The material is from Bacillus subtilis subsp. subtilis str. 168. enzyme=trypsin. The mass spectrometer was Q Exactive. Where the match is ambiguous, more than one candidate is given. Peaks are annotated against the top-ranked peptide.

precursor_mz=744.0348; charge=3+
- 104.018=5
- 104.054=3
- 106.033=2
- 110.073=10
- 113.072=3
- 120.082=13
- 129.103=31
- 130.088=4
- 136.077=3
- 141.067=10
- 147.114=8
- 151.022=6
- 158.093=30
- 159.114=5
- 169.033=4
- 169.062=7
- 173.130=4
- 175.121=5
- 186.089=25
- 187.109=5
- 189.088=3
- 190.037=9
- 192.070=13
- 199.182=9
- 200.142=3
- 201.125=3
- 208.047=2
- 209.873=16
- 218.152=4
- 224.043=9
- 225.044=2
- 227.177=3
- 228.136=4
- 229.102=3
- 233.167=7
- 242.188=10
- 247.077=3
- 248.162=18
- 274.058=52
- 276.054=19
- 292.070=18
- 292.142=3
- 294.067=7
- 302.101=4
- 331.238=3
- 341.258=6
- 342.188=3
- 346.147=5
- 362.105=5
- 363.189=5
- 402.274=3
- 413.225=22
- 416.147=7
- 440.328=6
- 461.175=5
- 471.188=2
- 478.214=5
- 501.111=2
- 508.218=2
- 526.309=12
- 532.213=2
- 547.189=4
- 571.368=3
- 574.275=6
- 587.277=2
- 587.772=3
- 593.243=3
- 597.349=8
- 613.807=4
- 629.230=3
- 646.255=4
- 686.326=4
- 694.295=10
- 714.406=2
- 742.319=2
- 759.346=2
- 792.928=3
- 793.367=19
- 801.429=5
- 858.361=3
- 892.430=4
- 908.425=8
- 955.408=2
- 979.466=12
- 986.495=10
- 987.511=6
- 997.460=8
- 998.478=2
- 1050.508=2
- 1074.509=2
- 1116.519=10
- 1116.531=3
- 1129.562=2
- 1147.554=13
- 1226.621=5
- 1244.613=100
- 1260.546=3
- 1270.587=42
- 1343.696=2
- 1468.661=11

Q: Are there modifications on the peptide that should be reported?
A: None to report.

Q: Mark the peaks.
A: y1 +K at 147.114, y2 +T at 248.162, y3 +D at 363.189, y4 +D at 478.214, y5 +D at 593.243, y6 +T at 694.295, y7 +V at 793.367, y8 +V at 892.430, y10 +GT at 1050.508, y11 +P at 1147.554, y11^2 at 574.275, y12 +P at 1244.613, y13 +V at 1343.696, y15^2 +IK at 792.928, b2 +NA at 186.089, b4 +DD at 416.147, b5 +M at 547.189, b6 +V at 646.255, b7 +I at 759.346, b9 +KV at 986.495, y1-H2O at 129.103, y1-NH3 at 130.088, y11-H2O at 1129.562, y12-H2O at 1226.621, y12-H2O^2 at 613.807, b2-NH3 at 169.062, b6-NH3 at 629.230, b7-NH3 at 742.319, a2 at 158.093, internal ADD at 302.101, internal VIK at 341.258, internal DMV at 346.147, internal DDM at 362.105, internal VIKV at 440.328, internal DDMV at 461.175, M immonium at 104.054

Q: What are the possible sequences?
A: {"NADDMVIKVPPGTVVTDDDTK": "firm, 99%"}